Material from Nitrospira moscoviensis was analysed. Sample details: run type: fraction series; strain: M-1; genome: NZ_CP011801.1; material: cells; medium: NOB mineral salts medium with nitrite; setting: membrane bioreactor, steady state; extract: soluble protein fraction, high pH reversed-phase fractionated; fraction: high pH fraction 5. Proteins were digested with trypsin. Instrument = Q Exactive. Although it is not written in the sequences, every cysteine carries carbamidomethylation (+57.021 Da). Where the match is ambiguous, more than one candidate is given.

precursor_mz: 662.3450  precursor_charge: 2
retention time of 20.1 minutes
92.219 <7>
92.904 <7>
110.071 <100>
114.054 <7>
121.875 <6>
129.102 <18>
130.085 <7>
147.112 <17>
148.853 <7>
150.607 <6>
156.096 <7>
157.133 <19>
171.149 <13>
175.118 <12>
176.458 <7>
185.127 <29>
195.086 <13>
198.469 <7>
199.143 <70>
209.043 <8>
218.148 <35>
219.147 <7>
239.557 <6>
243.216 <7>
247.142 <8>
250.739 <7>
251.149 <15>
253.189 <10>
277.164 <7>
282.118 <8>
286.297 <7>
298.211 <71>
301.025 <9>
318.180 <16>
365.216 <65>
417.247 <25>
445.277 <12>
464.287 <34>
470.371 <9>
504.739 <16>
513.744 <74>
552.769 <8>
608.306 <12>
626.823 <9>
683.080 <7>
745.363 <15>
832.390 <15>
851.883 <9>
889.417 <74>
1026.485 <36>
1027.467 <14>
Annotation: y1 +R (175.118), y6 (608.306), y7 +H (745.363), y8 +S (832.390), y9 +G (889.417), y10 +H (1026.485), y10++ (513.744), y12++ +LI (626.823), b2 +AL (185.127), b3 +I (298.211), y10-H2O++ (504.739), a2 (157.133), internal HG (195.086), internal IH (251.149), internal HGS (282.118), imm. H (110.071)
Putative peptide: ALIHGSHSGFAAR [firm, 99%]
Elemental formula: C58H90N20O16; Theoretical neutral mass: 1322.6844 Da; Mass error: -6.7 ppm; Matched intensity: 51%; Backbone bonds with an ion: 8 of 12; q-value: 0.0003; From protein: NmrA-like family domain-containing protein 1 (NMRAL, A0A0K2GHQ7); Location: 23-35; Taxon: Nitrospira moscoviensis; Observed mass: 1322.675 Da